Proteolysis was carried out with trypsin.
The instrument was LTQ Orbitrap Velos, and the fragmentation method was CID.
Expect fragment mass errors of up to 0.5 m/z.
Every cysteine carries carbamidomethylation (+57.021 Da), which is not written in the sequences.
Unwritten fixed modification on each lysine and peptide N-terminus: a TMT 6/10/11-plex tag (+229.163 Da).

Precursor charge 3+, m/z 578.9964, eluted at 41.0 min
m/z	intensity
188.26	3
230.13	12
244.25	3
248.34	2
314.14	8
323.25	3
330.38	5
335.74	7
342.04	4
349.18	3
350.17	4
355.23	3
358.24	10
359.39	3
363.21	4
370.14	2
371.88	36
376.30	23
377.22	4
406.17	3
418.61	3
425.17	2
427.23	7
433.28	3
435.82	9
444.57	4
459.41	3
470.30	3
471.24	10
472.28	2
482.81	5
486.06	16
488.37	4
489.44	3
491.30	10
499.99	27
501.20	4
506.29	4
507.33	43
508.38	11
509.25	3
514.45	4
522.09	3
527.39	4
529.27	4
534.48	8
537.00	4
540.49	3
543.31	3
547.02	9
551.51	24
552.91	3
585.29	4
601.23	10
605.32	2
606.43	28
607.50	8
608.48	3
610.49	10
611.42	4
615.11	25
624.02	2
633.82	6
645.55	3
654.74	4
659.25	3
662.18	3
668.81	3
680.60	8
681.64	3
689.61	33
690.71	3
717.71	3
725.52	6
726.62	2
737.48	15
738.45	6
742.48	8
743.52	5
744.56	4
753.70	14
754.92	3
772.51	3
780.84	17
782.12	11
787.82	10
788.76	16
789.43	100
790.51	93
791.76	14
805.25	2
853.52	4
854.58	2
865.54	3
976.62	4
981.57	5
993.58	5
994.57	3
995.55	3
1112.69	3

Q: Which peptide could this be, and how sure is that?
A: QLRDQQMVMK
Match probability: 99%
Runners-up: nothing close

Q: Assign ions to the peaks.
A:
b3 2+ 314.14
b1 358.24
b1 13C 359.39
b4 2+ 371.88
y1 376.30
y1 13C 377.22
y5 2+ 433.28
b5 2+ 435.82
b2 471.24
b2 13C 472.28
b6 2+ 499.99
y2 507.33
y2 13C 508.38
y3 606.43
y3 13C 607.50
b3-NH3 610.49
b3-NH3 13C 611.42
b8 2+ 615.11
b9 2+ or y9-H2O 2+ 680.60
y9 2+ 689.61
y4 737.48
y4 13C 738.45
b4 742.48
b4 13C 743.52
y5 865.54
y6 993.58
y6 13C 994.57

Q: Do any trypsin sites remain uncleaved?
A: Yes, 1: after R3.

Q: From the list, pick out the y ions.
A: y1, y2, y3, y4, y5, y6 and y9.

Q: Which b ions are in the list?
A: b1, b2, b3, b4, b5, b6 and b8.

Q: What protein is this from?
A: Translocon Sec61/SecY plug domain-containing protein (PCAL00307_LOCUS1769, A0A6S8R4C2), residues 391 to 400 (shared; other genes: 2).